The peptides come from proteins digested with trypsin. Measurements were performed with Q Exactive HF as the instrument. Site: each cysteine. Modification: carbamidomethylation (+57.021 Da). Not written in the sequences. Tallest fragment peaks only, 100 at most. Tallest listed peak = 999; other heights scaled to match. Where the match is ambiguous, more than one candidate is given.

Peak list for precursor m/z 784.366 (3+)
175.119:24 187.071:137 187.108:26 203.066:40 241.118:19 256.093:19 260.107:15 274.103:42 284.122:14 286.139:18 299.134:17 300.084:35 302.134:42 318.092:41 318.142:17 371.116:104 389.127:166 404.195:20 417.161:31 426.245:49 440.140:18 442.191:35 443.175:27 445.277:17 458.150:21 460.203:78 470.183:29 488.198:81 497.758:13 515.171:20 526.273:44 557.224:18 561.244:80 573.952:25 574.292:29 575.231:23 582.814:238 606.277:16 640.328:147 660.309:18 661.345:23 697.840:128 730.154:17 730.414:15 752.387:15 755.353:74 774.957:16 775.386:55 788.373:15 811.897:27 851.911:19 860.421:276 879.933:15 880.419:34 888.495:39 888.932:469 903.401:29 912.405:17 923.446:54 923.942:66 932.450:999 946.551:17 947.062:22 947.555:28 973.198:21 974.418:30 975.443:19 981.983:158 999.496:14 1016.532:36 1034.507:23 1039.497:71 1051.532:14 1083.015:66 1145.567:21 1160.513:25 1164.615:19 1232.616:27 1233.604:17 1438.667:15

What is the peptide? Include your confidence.
ADSDVSGPLDDDLGPGGNSRPGPR
Conf.: 99%

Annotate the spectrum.
y19 2+ 932.450; y18 2+ 888.932; y17 2+ 860.421; y12 2+ 582.814; b4 389.127; y20 2+ 981.983; y13 2+ 640.328; b2 187.071; y14 2+ 697.840; b4-H2O 371.116; b5 488.198; a5 460.203; y15 2+ 755.353; y21 2+ 1039.497; y22 2+ 1083.015; y19-NH3 2+ 923.942; y19-H2O 2+ 923.446; y4 426.245; y11 2+ 526.273; int. SDV 302.134; b3 274.103; int. DSD 318.092; int. DS 203.066; int. DSD-H2O 300.084; y18-NH3 2+ 880.419; int. DSDV 417.161; b5-H2O 470.183; y16 2+ 811.897; int. VS 187.108; y1 175.119; y11-NH3 1034.507; b6 575.231; b3-H2O 256.093; y17-NH3 2+ 851.911; y12 1164.615; b6-H2O 557.224; int. DLG 286.139; y18-H2O 2+ 879.933; y11 1051.532; int. SDV-H2O 284.122; y10 2+ 497.758

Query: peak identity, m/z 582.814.
The ion observed at m/z 582.814 is y12 2+. It represents the last 12 residues (LGPGGNSRPGPR), charge 2+.

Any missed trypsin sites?
No missed cleavages.

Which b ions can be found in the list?
b2, b3, b4, b5 and b6.